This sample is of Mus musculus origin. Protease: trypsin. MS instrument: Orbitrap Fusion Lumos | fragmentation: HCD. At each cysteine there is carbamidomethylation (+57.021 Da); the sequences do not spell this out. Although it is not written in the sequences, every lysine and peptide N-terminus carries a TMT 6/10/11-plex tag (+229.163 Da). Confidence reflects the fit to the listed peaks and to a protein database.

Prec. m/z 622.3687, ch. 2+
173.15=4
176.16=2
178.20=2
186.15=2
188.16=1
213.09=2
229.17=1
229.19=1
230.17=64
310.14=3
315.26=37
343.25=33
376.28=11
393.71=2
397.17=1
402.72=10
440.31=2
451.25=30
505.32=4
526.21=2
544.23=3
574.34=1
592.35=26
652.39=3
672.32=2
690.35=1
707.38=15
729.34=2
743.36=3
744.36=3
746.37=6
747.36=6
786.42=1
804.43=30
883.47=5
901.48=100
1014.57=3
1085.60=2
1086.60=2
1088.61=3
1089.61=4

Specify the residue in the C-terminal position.
K, lysine.

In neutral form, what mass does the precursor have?
1242.723 Da, calculated as (m/z − 1.00728) × 2.

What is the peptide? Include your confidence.
IPPDSEK [0.98]

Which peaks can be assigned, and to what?
376.28: y1; 505.32: y2; 592.35: y3; 707.38: y4; 804.43: y5; 402.72: y5++; 901.48: y6; 451.25: y6++; 343.25: b1; 440.31: b2; 652.39: b4; 574.34: y3-H2O; 690.35: y4-NH3; 786.42: y5-H2O; 393.71: y5-H2O++; 883.47: y6-H2O; 315.26: a1; 213.09: int PD; 310.14: int PPD; 397.17: int PPDS; 526.21: int PPDSE; 230.17: whole tag